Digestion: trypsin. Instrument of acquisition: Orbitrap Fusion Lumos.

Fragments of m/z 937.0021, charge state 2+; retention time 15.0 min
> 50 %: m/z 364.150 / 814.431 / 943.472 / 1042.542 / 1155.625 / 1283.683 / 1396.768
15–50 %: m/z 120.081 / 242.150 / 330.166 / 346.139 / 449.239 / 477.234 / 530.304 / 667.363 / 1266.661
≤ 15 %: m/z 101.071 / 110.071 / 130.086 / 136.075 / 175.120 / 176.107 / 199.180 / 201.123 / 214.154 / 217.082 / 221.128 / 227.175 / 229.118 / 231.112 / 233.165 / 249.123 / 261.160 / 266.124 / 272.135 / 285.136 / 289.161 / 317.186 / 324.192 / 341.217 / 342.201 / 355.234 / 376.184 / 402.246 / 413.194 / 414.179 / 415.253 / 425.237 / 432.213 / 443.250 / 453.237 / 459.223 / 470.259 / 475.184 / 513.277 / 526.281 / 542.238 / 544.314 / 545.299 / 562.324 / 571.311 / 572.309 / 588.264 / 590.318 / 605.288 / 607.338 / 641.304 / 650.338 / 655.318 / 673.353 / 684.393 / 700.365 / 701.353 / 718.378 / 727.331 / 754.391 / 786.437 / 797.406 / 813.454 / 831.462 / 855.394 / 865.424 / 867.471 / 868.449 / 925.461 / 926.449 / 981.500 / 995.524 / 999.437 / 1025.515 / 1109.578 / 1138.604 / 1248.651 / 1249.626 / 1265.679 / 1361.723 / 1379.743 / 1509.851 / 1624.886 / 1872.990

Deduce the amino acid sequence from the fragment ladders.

From precursor m/z 937.0021 and charge 2+, the neutral mass comes to 1871.990 Da.

Start at 19.018 (water plus a proton) and follow the y series from the C-terminus:
y1 175.120: +156.102 = R
y2 289.161: +114.041 = N
y3 402.246: +113.085 = L/I
y4 530.304: +128.058 = Q
y5 667.363: +137.059 = H
y6 814.431: +147.068 = F
y7 943.472: +129.041 = E
y8 1042.542: +99.070 = V
y9 1155.625: +113.083 = L/I
y10 1283.683: +128.058 = Q
y11 1396.768: +113.085 = L/I
y12 1509.851: +113.083 = L/I
y13 1624.886: +115.035 = D
From the final y ion to the full peptide (MH+): 248.11 = a gap (could be F + T, in either order)

b series, read from the N-terminus, starting from a proton (1.007):
b2 249.123: +248.116 = a gap (could be F + T, in either order)
b3 364.150: +115.027 = D
b4 477.234: +113.084 = L/I
b5 590.318: +113.084 = L/I
b6 718.378: +128.060 = Q
b7 831.462: +113.084 = L/I

That gives <248.116>DLLQLVEFHQLNR; these steps do not settle the rest. Read L as L or I.

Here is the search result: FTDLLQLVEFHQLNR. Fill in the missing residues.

248.116: FT, 248.116 by calculation
Its calculated mass is 1871.989 Da, and the precursor gives 1871.990.

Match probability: 99%
Fragment assignments: {"101.071": "imm Q", "110.071": "imm H", "120.081": "imm F", "175.120": "y1", "199.180": "internal LL-CO", "201.123": "internal DL-CO", "214.154": "internal LQ-CO", "217.082": "internal TD", "221.128": "a2", "227.175": "internal LL", "229.118": "internal DL", "231.112": "b2-H2O", "242.150": "internal LQ", "249.123": "b2", "266.124": "internal HQ", "272.135": "y2-NH3", "285.136": "internal FH", "289.161": "y2", "330.166": "internal TDL", "341.217": "internal QLV", "342.201": "internal DLL", "346.139": "b3-H2O", "355.234": "internal LLQ", "364.150": "b3", "376.184": "internal VEF", "402.246": "y3", "413.194": "internal FHQ", "414.179": "internal EFH", "443.250": "internal TDLL", "449.239": "a4", "459.223": "b4-H2O", "470.259": "internal DLLQ", "477.234": "b4", "513.277": "y4-NH3", "530.304": "y4", "542.238": "internal EFHQ", "562.324": "a5", "572.309": "b5-H2O", "590.318": "b5", "650.338": "y5-NH3", "667.363": "y5", "700.365": "b6-H2O", "701.353": "b6-NH3", "718.378": "b6", "797.406": "y6-NH3", "813.454": "b7-H2O", "814.431": "y6", "831.462": "b7", "925.461": "y7-H2O", "926.449": "y7-NH3", "943.472": "y7", "1025.515": "y8-NH3", "1042.542": "y8", "1138.604": "y9-NH3", "1155.625": "y9", "1265.679": "y10-H2O", "1266.661": "y10-NH3", "1283.683": "y10", "1379.743": "y11-NH3", "1396.768": "y11", "1509.851": "y12", "1624.886": "y13", "1872.990": "precursor"}